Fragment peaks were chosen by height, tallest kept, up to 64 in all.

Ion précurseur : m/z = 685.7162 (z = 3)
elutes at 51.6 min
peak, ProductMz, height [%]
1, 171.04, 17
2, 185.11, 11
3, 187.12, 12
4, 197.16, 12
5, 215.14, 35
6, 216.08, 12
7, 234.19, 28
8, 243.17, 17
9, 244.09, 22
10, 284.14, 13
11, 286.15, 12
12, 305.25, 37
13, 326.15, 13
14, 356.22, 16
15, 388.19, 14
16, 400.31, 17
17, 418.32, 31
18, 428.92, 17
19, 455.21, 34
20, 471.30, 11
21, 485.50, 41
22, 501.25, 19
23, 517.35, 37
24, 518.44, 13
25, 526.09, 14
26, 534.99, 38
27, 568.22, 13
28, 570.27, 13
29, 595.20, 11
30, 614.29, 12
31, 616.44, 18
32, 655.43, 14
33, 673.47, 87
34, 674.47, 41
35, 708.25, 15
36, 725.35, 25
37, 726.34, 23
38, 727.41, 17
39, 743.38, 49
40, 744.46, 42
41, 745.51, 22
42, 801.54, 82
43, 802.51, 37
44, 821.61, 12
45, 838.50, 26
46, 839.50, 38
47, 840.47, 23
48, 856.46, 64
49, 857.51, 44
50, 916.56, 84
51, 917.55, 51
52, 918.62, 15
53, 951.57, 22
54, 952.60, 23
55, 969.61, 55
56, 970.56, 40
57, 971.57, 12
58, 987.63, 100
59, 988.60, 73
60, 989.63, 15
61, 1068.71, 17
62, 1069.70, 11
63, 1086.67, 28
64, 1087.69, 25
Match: EILNSADILVADGAGVVLASK
Match probability: 0.99
Chemical formula: C90H155N23O31; Precursor mass error: +0.4 ppm; Share of listed intensity explained: 78%; Backbone bonds with an ion: 15 of 20; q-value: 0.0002; From protein: N-acetylglucosaminyldiphosphoundecaprenol N-acetyl-beta-D-mannosaminyltransferase (Ccel_2921, B8I8B5); Neutral mass: 2054.127 Da
Peak labels: [(234.19, "y2"), (305.25, "y3"), (418.32, "y4"), (517.35, "y5"), (616.44, "y6"), (673.47, "y7"), (744.46, "y8"), (801.54, "y9"), (916.56, "y10"), (987.63, "y11"), (1086.67, "y12"), (243.17, "b2"), (356.22, "b3"), (743.38, "b7"), (856.46, "b8"), (969.61, "b9"), (1068.71, "b10"), (534.99, "b10²⁺"), (570.27, "b11²⁺"), (400.31, "y4-H2O"), (655.43, "y7-H2O"), (725.35, "b7-H2O"), (838.50, "b8-H2O"), (839.50, "b8-NH3"), (951.57, "b9-H2O"), (526.09, "b10-H2O²⁺"), (215.14, "a2"), (485.50, "b9²⁺ or y11-H2O²⁺"), (518.44, "y5 13C"), (674.47, "y7 13C"), (745.51, "y8 13C"), (802.51, "y9 13C"), (840.47, "b8-NH3 13C"), (857.51, "b8 13C"), (917.55, "y10 13C"), (970.56, "b9 13C"), (988.60, "y11 13C"), (1069.70, "b10 13C")]

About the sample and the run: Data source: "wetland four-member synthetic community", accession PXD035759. The peptides come from proteins digested with trypsin. Instrument used: LTQ Orbitrap Elite. Fragmentation used: HCD. Fragment masses are of low resolution, good to about 0.5 m/z.